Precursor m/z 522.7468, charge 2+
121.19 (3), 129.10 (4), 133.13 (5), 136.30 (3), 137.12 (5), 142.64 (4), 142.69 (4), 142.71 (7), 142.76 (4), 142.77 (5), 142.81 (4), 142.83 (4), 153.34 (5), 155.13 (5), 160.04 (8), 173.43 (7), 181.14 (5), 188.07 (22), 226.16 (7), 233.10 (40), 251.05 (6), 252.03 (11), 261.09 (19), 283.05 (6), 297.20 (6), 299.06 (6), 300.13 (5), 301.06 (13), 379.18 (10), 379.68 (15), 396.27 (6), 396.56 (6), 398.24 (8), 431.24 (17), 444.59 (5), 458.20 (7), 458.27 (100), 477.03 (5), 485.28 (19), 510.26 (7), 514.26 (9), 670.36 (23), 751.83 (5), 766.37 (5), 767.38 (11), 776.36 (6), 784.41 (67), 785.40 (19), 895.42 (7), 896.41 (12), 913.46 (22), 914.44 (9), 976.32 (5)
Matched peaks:
* 155.13 = y1
* 226.16 = y2
* 297.20 = y3
* 398.24 = y4
* 485.28 = y5
* 670.36 = y7
* 784.41 = y8
* 913.46 = y9
* 261.09 = b2
* 137.12 = y1-18
* 767.38 = y8-17
* 895.42 = y9-18
* 896.41 = y9-17
* 233.10 = a2
* 300.13 = int(NGQ)
Peptide call: MENGQSTAAK(+8.01) - 99%
Mods: a heavy SILAC label on K10; Calculated monoisotopic mass: 1043.4797 Da; Share of listed intensity explained: 41%; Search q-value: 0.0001; From protein: Poly(U)-binding-splicing factor PUF60 (PUF60, Q9UHX1); Position in protein: 44-53; Protein's organism: Homo sapiens; Measured neutral mass: 1043.479 Da; Stretches of unproven order: G4-Q5

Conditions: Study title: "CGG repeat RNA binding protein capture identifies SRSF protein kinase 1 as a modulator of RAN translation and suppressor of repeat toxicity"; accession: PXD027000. Species sampled: Homo sapiens. Experimental condition: strain: HEK293T; material: cells; extract: FLAG pull-down of PP7-tagged RNA. Digestion enzyme: trypsin. Spectra from Orbitrap Fusion, fragmentation method HCD.